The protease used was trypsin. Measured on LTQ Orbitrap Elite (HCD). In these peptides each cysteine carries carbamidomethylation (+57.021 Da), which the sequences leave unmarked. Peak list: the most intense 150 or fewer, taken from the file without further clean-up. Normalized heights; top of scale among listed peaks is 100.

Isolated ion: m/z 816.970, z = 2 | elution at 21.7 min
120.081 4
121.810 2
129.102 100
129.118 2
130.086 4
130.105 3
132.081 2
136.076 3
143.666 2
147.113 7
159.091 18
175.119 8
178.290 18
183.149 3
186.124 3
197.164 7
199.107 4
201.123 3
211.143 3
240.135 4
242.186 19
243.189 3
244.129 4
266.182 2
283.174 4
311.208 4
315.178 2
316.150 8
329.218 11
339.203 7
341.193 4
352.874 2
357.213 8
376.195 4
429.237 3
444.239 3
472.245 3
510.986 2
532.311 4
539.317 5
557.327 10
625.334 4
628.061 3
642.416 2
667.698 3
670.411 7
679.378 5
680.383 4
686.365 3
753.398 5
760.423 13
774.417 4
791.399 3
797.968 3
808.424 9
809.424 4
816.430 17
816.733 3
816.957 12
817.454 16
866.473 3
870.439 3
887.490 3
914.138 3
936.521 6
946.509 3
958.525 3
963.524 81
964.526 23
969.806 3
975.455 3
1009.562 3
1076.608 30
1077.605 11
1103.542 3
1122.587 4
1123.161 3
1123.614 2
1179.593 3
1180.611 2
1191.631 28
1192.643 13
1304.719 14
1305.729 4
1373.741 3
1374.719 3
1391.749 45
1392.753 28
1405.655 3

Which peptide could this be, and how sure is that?
IKSIDLPIQSSLYR
How sure: 99%
Other contenders: nothing close

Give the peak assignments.
136.076 → imm. Y
175.119 → y1
183.149 → internal LP-CO
201.123 → internal SI
211.143 → internal LP
242.186 → b2
243.189 → b2 isotope
311.208 → b3-H2O
316.150 → internal SID
329.218 → b3
339.203 → internal PIQ
429.237 → internal SIDL
539.317 → b5-H2O
557.327 → b5
625.334 → y5
642.416 → a6
670.411 → b6
760.423 → y13²⁺
866.473 → y7
963.524 → y8
964.526 → y8 isotope
1076.608 → y9
1077.605 → y9 isotope
1191.631 → y10
1192.643 → y10 isotope
1304.719 → y11
1305.729 → y11 isotope
1373.741 → y12-H2O
1374.719 → y12-NH3
1391.749 → y12
1392.753 → y12 isotope